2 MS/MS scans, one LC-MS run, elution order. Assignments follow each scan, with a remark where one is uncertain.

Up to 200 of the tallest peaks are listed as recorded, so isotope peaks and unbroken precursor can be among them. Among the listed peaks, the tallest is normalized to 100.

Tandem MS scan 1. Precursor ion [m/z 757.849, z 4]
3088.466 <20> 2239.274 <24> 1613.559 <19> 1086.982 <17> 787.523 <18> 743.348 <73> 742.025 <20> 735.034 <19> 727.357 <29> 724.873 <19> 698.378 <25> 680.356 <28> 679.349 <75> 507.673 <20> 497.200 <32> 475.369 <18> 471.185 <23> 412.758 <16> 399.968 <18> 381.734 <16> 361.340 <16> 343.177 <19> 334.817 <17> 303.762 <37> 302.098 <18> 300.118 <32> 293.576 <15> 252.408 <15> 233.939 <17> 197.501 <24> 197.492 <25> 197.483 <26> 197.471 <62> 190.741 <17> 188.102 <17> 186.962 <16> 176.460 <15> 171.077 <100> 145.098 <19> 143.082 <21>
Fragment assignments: -
Plausible peptides: unknown

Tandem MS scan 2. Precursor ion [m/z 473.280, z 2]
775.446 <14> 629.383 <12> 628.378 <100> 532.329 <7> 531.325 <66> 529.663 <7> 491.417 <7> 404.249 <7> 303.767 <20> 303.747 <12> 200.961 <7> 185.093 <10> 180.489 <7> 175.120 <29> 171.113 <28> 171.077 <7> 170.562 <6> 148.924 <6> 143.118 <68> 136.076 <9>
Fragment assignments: -
Plausible peptides: no peptide assigned

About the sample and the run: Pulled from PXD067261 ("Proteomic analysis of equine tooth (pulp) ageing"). Sample origin: Equus caballus. Label-free proteomics of horse cheek tooth dental pulp to characterise protein changes with ageing and dental disease. Teeth came from mature adult, old healthy and diseased (apical infection) horses, with old healthy teeth as age-matched controls for disease. Sample conditions: material: dental pulp of cheek tooth; extract: guanidine hydrochloride extract. The enzyme used for digestion was trypsin. Data were collected on Q Exactive HF.